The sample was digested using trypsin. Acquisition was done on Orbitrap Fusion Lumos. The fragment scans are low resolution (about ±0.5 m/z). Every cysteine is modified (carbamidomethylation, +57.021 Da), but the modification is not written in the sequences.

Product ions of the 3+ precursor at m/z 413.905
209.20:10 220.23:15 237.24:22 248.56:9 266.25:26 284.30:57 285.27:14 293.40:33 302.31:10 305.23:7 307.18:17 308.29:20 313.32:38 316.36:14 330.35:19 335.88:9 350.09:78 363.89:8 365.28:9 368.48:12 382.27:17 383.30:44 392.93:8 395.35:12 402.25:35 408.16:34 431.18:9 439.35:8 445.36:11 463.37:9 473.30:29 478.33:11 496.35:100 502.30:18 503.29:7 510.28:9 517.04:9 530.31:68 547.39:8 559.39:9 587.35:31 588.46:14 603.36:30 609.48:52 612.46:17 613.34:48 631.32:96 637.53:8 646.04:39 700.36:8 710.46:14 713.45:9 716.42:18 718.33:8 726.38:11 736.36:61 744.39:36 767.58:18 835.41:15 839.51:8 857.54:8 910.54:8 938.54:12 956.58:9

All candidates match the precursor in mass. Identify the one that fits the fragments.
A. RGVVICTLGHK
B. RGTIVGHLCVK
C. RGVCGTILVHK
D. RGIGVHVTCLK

C, that is, RGVCGTILVHK.

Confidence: confident
Marked peaks: y4 at 496.35 | b6 at 631.32 | b5 at 530.31 | y2 at 284.30 | y5 at 609.48 | y3 at 383.30 | b3 at 313.32 | b7 at 744.39 | precursor-18^3 at 408.16 | b4 at 473.30 | b4^2 at 237.24 | y7 at 767.58 | b6-18^2 at 307.18 | y6 at 710.46 | b6^2 at 316.36 | b9-18 at 938.54 | y4-18 at 478.33 | b7-18 at 726.38 | b9 at 956.58 | y3-18 or b10^3 at 365.28 | b8-18 at 839.51 | b8 at 857.54 | b10^2 at 547.39 | y8-17 at 910.54 | b7-18^2 at 363.89 | y5^2 at 305.23